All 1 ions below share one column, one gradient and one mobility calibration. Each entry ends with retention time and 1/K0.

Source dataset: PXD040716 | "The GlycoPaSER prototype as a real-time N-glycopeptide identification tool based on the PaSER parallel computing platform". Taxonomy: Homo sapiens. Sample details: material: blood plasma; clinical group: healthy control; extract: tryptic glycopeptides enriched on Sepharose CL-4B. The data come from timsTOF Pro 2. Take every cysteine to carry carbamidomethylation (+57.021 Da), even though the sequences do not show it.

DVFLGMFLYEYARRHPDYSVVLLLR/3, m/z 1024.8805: 15.4 min, 1/K0 1.193